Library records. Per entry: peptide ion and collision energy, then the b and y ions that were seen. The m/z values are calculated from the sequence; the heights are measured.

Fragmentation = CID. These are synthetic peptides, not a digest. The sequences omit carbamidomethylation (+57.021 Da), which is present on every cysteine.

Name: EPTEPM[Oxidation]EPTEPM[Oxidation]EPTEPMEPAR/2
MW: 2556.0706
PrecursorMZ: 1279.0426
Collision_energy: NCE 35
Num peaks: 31
457.19 3 b4
472.25 3 y4
554.25 2 b5
652.29 10 y11²⁺
700.34 20 y6
701.28 27 b6
815.86 1 y14²⁺
829.39 3 y7
830.32 5 b7
864.38 5 y15²⁺
927.38 2 b8
930.43 4 y8
1002.42 3 y17²⁺
1027.49 15 y9
1028.42 17 b9
1050.95 92 y18²⁺
1115.47 7 y19²⁺
1156.53 5 y10
1157.47 21 b10
1165.99 3 y20²⁺
1303.57 1 y11
1400.62 100 y12
1401.55 62 b12
1529.66 9 y13
1530.60 9 b13
1630.71 3 y14
1727.76 50 y15
1728.70 41 b15
1856.80 4 y16
1857.74 8 b16
1954.79 1 b17

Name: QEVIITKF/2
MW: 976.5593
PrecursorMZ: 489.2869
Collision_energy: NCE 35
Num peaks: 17
166.09 15 y1
258.11 9 b2
294.18 18 y2
311.20 1 y5²⁺
357.18 10 b3
360.74 3 y6²⁺
395.23 75 y3
406.75 12 b7²⁺
425.26 38 y7²⁺
470.26 6 b4
508.31 100 y4
583.34 5 b5
621.40 32 y5
684.39 12 b6
720.47 19 y6
812.49 10 b7
849.51 1 y7

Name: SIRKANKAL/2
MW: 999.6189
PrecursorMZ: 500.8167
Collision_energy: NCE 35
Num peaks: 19
201.12 1 b2
203.14 1 y2
243.16 2 b4²⁺
278.68 1 b5²⁺
331.23 3 y3
335.70 3 b6²⁺
357.22 2 b3
399.75 100 b7²⁺
400.76 4 y7²⁺
435.27 98 b8²⁺
457.30 1 y8²⁺
516.31 1 y5
556.36 4 b5
644.41 3 y6
670.40 11 b6
798.49 5 b7
800.51 1 y7
869.53 1 b8
913.59 1 y8

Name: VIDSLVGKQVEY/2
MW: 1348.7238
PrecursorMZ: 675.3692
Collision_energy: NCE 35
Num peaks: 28
213.16 1 b2
311.12 9 y2
328.19 2 b3
362.19 1 y6²⁺
406.75 1 b8²⁺
410.19 3 y3
415.22 7 b4
468.26 1 y8²⁺
470.78 8 b9²⁺
511.78 2 y9²⁺
520.31 11 b10²⁺
528.30 30 b5
538.25 3 y4
584.83 100 b11²⁺
625.83 1 y11²⁺
627.37 23 b6
666.35 18 y5
684.39 3 b7
723.37 29 y6
812.49 5 b8
822.44 21 y7
935.52 1 y8
940.55 15 b9
1022.55 2 y9
1039.61 43 b10
1137.58 4 y10
1168.66 20 b11
1250.66 1 y11

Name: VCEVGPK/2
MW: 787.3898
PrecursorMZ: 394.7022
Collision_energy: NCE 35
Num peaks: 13
147.11 1 y1
244.17 5 y2
260.11 29 b2
265.15 1 y5²⁺
301.19 15 y3
345.17 15 y6²⁺
389.15 4 b3
400.26 8 y4
488.22 5 b4
529.30 100 y5
545.24 1 b5
642.29 1 b6
689.33 66 y6

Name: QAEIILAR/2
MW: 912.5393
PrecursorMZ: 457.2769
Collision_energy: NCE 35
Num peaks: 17
175.12 7 y1
200.10 7 b2
236.67 1 y4²⁺
246.16 29 y2
293.21 1 y5²⁺
329.15 5 b3
357.73 2 y6²⁺
359.24 88 y3
393.25 2 y7²⁺
442.23 7 b4
472.32 100 y4
555.31 4 b5
585.41 18 y5
668.40 1 b6
714.45 23 y6
739.43 2 b7
785.49 2 y7

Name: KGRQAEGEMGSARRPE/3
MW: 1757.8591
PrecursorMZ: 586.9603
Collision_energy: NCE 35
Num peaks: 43
186.12 1 b2
201.11 1 y3²⁺
245.11 7 y2
271.16 1 b5²⁺
279.16 1 y4²⁺
314.68 2 y5²⁺
335.69 2 b6²⁺
342.22 6 b3
358.20 1 y6²⁺
364.20 1 b7²⁺
386.71 3 y7²⁺
401.21 4 y3
428.72 11 b8²⁺
452.23 100 y8²⁺
470.28 2 b4
494.24 10 b9²⁺
516.75 2 y9²⁺
541.32 5 b5
545.26 40 y10²⁺
557.32 5 y4
566.26 13 b11²⁺
601.78 3 b12²⁺
609.78 3 y11²⁺
628.35 4 y5
645.30 9 y12²⁺
670.36 18 b6
679.83 8 b13²⁺
709.33 18 y13²⁺
715.38 1 y6
727.38 6 b7
757.88 8 b14²⁺
772.41 1 y7
787.38 3 y14²⁺
856.43 34 b8
903.45 1 y8
987.47 1 b9
1032.49 1 y9
1044.49 1 b10
1089.51 1 y10
1131.52 1 b11
1202.56 1 b12
1218.55 1 y11
1289.59 1 y12